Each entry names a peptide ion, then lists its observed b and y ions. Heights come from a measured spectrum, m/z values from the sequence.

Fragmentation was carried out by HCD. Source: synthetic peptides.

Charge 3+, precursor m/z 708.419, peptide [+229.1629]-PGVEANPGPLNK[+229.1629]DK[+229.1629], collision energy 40
[376.2757, 940] = y1,[384.2444, 330] = b2
[424.7839, 50] = y3(2+),[481.8054, 80] = y4(2+)
[483.3128, 370] = b3,[491.3027, 180] = y2
[586.8738, 240] = y6(2+),[612.3555, 700] = b4
[615.3845, 120] = y7(2+),[663.9109, 620] = y8(2+)
[683.3926, 490] = b5,[720.9324, 70] = y9(2+)
[756.4509, 40] = y10(2+),[797.4355, 1000] = b6
[816.9773, 30] = b12(2+),[820.9722, 40] = y11(2+)
[848.5605, 100] = y3,[874.4908, 90] = b13(2+)
[894.4882, 40] = b7,[899.0172, 20] = y13(2+)
[962.6035, 190] = y4,[1048.5625, 30] = b9
[1161.6465, 40] = b10,[1172.7404, 340] = y6
[1229.7618, 120] = y7,[1275.6895, 40] = b11
[1326.8146, 360] = y8,[1440.8575, 30] = y9
[1511.8947, 20] = y10,[1640.9371, 20] = y11

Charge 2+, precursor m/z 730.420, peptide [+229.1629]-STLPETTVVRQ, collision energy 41
[147.0764, 50] = y1,[303.1775, 130] = y2
[317.2022, 340] = b1,[402.2459, 90] = y3
[418.2499, 590] = b2,[501.3144, 100] = y4
[531.3340, 1000] = b3,[602.3621, 90] = y5
[657.3849, 40] = b10(2+),[703.4097, 420] = y6
[757.4293, 380] = b5,[832.4523, 90] = y7
[858.4770, 180] = b6,[929.5051, 840] = y8
[959.5247, 240] = b7,[1042.5891, 210] = y9
[1058.5931, 60] = b8,[1143.6368, 230] = y10
[1157.6615, 60] = b9

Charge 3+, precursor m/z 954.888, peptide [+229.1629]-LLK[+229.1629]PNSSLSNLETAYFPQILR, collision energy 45
[175.1190, 860] = y1,[288.2030, 110] = y2
[343.2543, 1000] = b1,[401.2871, 80] = y3
[407.3018, 440] = b3(2+),[456.3383, 590] = b2
[512.8496, 300] = b5(2+),[529.3456, 50] = y4
[556.3656, 300] = b6(2+),[599.8817, 570] = b7(2+)
[626.3984, 500] = y5,[699.9397, 350] = b9(2+)
[756.9611, 590] = b10(2+),[773.4669, 230] = y6
[813.5963, 280] = b3,[878.0245, 120] = b12(2+)
[936.5302, 170] = y7,[1007.5673, 260] = y8
[1108.6150, 400] = y9,[1237.6576, 190] = y10
[1350.7416, 100] = y11,[1464.7845, 50] = y12
[1551.8165, 60] = y13

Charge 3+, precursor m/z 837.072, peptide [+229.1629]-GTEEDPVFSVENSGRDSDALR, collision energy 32
[175.1190, 260] = y1,[287.1917, 30] = b1
[288.2030, 20] = y2,[359.2401, 540] = y3
[388.2393, 30] = b2,[445.2279, 10] = y8(2+)
[488.7440, 30] = y9(2+),[517.2819, 70] = b3
[545.7654, 150] = y10(2+),[561.2991, 180] = y5
[646.3245, 60] = b4,[676.3260, 30] = y6
[703.3369, 30] = y13(2+),[761.3515, 800] = b5
[776.8712, 20] = y14(2+),[832.4272, 20] = y7
[874.9318, 1000] = y16(2+),[917.4445, 40] = b15(2+)
[932.4452, 30] = y17(2+),[957.4727, 110] = b7
[974.9579, 120] = b16(2+),[996.9665, 30] = y18(2+)
[1061.4878, 10] = y19(2+),[1075.9874, 310] = b18(2+)
[1104.5410, 30] = b8,[1111.5060, 50] = b19(2+)
[1112.0116, 60] = y20(2+),[1168.0480, 80] = b20(2+)
[1191.5731, 20] = b9,[1419.6841, 10] = b11

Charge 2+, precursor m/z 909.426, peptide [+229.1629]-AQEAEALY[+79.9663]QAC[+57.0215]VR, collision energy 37
[175.1190, 1000] = y1,[274.1874, 210] = y2
[301.2073, 780] = b1,[429.2659, 420] = b2
[434.2180, 170] = y3,[505.2551, 70] = y4
[558.3085, 610] = b3,[629.3456, 260] = b4
[633.3137, 70] = y5,[758.3882, 510] = b5
[829.4253, 550] = b6,[876.3434, 70] = y6
[942.5094, 330] = b7,[989.4274, 80] = y7
[1060.4646, 240] = y8,[1185.5391, 130] = b8
[1189.5071, 60] = y9,[1260.5442, 240] = y10
[1313.5977, 70] = b9,[1643.7338, 100] = b12